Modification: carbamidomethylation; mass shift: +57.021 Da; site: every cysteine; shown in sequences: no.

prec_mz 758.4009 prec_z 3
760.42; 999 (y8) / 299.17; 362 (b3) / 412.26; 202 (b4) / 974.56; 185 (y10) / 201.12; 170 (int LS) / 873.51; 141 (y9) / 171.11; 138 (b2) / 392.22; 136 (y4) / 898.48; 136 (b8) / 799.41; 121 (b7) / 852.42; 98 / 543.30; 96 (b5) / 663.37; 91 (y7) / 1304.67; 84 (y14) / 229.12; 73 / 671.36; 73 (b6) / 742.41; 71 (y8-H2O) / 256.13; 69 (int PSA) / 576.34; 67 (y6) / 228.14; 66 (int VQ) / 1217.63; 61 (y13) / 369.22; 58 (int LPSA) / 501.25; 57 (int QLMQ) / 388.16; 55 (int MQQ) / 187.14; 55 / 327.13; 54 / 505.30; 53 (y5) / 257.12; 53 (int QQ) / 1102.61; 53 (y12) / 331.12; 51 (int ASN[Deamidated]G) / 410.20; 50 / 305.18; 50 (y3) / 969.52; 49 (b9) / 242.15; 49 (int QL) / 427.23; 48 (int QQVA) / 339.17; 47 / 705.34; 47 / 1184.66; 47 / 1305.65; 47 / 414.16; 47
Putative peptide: AVQLMQQVASN[Deamidated]GATLPSALSASK [99%]
Modifications: deamidation on N11; Elemental formula: C96H165N27O34S; Calculated mass: 2272.1733 Da; Precursor mass error: +3.3 ppm; Matched intensity: 87%; Bonds covered: 18 of 22; Taxon: Homo sapiens; Neutral mass: 2272.181 Da

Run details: Source organism: Homo sapiens. The peptides come from proteins digested with trypsin. Method used for fragmentation: HCD.